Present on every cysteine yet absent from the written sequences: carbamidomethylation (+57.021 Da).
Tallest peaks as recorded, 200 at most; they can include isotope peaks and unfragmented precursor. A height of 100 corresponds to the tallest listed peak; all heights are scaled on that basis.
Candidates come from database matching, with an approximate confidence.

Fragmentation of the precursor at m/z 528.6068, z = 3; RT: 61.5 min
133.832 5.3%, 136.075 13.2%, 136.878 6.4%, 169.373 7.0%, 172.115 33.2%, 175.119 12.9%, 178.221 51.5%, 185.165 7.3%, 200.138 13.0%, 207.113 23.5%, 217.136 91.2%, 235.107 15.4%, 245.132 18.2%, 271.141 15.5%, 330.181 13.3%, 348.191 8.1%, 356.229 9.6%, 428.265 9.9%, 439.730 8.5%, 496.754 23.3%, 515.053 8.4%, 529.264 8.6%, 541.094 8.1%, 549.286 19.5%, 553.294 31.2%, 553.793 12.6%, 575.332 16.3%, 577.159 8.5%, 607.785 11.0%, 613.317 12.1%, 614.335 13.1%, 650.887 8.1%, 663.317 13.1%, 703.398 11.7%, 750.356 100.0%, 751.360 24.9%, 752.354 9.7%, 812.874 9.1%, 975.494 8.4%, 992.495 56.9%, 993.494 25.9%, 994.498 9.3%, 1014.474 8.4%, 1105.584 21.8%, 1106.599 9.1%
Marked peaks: y(1) 175.12 | y(4) 549.29 | y(5) 663.32 | y(6) 750.36 | y(7) 992.50 | y(7)²⁺ 496.75 | y(8) 1105.58 | y(8)²⁺ 553.29 | b(2) 245.13 | a(2) 217.14 | int SF-CO 207.11 | int SF 235.11 | int K(+114.04)S 330.18 | int LSF 348.19 | int IK(+114.04) 356.23 | y(8)²⁺ 13C 553.79 | y(6) 13C 751.36 | y(7) 13C 993.49 | y(7) 13C2 994.50
Sequence: MLSFIK(+114.04)SNCTLR, probability 99%
PTMs: a diglycine remnant of ubiquitin on K6; Chemical formula: C67H114N20O20S2; Error: +1.6 ppm; Matched intensity: 62%; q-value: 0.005; Protein match: E3 ubiquitin-protein ligase RNF213 (RNF213, Q63HN8); Protein positions: 1728-1739; Species: Homo sapiens; Observed mass: 1582.799 Da; Specificity: one end was not made by the enzyme; Stretches of unproven order: M1-L2, S3-F4, C9-L11

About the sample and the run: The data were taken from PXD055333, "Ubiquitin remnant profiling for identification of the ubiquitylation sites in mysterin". Sample: Homo sapiens. Sample conditions: strain: HEK293T; material: cells; genotype: mysterin ATPase mutant (K2426A/K2775A) overexpression; extract: K-ε-GG ubiquitin remnant peptide enrichment. Protein digestion was performed with trypsin. Run on Orbitrap Fusion Lumos, fragmented with HCD.